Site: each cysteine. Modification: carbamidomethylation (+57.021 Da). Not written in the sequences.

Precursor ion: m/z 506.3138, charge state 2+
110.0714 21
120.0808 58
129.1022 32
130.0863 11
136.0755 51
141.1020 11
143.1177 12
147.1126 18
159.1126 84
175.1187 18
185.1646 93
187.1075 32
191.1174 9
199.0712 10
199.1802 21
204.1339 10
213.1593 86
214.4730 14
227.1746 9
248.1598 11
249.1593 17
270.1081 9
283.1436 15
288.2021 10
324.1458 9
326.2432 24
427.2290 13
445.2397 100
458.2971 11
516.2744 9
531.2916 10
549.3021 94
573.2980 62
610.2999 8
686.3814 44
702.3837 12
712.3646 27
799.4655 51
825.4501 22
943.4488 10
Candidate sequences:
1. IVLLGAPGSGK: secure, 99%
Chemical formula: C46H82N12O13
Mass error: +0.6 ppm
Matched intensity: 53%
Bond coverage: 7 of 10
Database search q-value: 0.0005
Measured neutral mass: 1010.613 Da
Labelled peaks: 129.10 is y1-18, 130.09 is y1-17, 147.11 is y1, 185.16 is a2, 187.11 is y2-17, 199.18 is int. LL-28, 204.13 is y2, 213.16 is b2, 227.17 is int. LL, 326.24 is b3, 427.23 is y5-18, 445.24 is y5, 516.27 is y6, 573.30 is y7, 686.38 is y8, 799.47 is y9

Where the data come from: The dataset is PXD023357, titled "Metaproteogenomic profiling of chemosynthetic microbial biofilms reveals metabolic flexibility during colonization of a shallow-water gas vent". Sample details: organism: microbial mat metagenome (Epsilon- and Gammaproteobacteria); material: filamentous microbial biofilm; setting: shallow-water marine gas vent, about 3 m depth; extract: total protein, Laemmli buffer and urea, in-gel trypsin digest; method: label-free nanoLC-MS/MS, C18, Q Exactive HF, data-dependent acquisition. Digestion was done with trypsin.